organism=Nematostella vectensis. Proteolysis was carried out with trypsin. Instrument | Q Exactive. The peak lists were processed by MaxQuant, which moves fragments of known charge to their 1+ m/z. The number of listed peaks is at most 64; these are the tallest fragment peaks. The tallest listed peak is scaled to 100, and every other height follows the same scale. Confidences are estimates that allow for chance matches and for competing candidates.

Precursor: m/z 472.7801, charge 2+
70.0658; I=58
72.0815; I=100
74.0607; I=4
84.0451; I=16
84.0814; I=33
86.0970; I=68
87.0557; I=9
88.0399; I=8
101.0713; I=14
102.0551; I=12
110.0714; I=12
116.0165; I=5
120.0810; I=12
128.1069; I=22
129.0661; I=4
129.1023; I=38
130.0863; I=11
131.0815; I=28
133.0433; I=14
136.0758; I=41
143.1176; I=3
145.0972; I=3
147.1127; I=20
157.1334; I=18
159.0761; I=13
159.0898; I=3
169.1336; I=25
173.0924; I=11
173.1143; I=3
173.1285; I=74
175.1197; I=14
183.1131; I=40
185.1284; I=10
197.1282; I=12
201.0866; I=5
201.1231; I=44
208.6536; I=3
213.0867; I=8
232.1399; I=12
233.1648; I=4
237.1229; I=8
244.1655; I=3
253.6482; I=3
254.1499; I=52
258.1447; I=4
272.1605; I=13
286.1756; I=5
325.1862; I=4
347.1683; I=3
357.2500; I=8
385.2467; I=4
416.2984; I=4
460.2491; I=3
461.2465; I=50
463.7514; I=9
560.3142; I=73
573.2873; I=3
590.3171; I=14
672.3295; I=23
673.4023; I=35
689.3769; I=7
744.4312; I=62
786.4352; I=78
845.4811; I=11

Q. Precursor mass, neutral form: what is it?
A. 943.546 Da, the result of (m/z minus 1.00728) times 2.

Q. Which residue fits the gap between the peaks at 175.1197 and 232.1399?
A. Gap 57.0202: glycine (G), residue mass 57.0215.

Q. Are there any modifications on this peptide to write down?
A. None to report.

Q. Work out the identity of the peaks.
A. 175.1197 is y1; 232.1399 is y2; 461.2465 is y4; 560.3142 is y5; 673.4023 is y6; 744.4312 is y7; 845.4811 is y8; 201.1231 is b2; 272.1605 is b3; 385.2467 is b4; 183.1131 is b2-H2O; 254.1499 is b3-H2O; 173.1285 is a2; 244.1655 is a3; 357.2500 is a4; 145.0972 is internal-TA-CO; 157.1334 is internal-AI-CO; 173.0924 is internal-TA; 185.1284 is internal-AI; 286.1756 is internal-TAI; 72.0815 is imm(V); 74.0607 is imm(T); 84.0451 is imm(Q-NH3); 86.0970 is imm(L/I); 101.0713 is imm(Q)

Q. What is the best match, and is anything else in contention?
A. VTAIVTQGR [99%]

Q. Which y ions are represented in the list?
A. y1, y2, y4, y5, y6, y7 and y8.

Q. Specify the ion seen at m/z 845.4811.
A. At m/z 845.4811: y8, corresponding to the last 8 residues (TAIVTQGR), charge 1+.